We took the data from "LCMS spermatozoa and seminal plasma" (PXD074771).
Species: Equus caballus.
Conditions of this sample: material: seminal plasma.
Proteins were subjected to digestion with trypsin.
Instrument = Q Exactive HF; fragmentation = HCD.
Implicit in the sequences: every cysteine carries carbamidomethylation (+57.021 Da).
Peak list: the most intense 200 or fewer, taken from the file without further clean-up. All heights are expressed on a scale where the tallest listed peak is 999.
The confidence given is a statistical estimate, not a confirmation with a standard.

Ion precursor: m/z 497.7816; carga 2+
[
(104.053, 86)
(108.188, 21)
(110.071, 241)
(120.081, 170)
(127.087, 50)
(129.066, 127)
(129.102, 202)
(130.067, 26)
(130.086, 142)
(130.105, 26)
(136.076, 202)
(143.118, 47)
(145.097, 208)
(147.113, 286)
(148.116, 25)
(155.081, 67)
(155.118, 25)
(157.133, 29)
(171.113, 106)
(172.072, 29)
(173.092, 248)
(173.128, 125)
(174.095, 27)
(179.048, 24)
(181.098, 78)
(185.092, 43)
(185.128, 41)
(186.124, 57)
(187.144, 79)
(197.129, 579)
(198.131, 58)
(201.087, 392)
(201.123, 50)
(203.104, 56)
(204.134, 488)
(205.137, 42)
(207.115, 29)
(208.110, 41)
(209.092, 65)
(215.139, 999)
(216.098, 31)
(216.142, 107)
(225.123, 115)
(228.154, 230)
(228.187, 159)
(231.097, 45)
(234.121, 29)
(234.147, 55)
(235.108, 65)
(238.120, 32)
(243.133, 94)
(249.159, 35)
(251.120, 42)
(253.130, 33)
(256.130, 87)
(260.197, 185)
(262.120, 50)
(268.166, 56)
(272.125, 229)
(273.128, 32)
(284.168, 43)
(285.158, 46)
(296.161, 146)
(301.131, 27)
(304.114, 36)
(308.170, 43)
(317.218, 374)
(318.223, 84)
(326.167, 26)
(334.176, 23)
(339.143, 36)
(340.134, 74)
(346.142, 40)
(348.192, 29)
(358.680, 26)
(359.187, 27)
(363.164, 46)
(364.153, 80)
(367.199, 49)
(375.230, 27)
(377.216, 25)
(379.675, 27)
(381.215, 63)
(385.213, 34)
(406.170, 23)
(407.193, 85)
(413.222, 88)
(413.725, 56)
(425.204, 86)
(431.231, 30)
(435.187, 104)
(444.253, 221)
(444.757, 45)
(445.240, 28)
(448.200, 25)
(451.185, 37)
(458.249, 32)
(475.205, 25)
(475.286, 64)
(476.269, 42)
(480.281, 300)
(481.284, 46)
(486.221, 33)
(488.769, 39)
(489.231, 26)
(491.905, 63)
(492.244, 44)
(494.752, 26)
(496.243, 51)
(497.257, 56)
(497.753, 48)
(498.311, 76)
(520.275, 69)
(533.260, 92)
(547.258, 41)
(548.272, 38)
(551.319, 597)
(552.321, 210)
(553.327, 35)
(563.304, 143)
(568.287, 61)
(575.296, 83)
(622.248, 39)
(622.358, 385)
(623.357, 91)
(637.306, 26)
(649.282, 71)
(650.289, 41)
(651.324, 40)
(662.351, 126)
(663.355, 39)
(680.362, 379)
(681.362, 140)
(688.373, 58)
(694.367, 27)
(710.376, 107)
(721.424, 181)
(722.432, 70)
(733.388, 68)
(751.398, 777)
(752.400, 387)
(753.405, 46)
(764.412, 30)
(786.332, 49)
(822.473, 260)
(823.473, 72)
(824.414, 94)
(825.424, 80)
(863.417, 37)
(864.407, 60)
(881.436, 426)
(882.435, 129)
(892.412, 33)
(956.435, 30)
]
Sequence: ATTVFNTLK
Est. probability: 99%
Molecular formula: C45H75N11O14
Monoisotopic mass: 993.5495 Da
Bonds covered: 6 of 8
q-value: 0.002
Observed mass: 993.549 Da
Order not shown by the fragments: A1-T2, N6-T7
Peak identities: 120.081 [imm. F]; 129.102 [y1-H2O]; 130.086 [y1-NH3]; 130.105 [y1-H2O+i]; 145.097 [a2]; 147.113 [y1]; 148.116 [y1+i]; 155.081 [b2-H2O]; 173.092 [b2]; 174.095 [b2+i]; 256.130 [b3-H2O]; 260.197 [y2]; 475.286 [y4]; 520.275 [b5]; 622.358 [y5]; 623.357 [y5+i]; 721.424 [y6]; 722.432 [y6+i]; 822.473 [y7]; 823.473 [y7+i]
Probable co-eluting peptide: IGNFSTDIK, 2+, precursor 497.76. Ions: 171.113 [b2]; 476.269 [y4]; 563.304 [y5]; 710.376 [y6]; 824.414 [y7]; 881.436 [y8]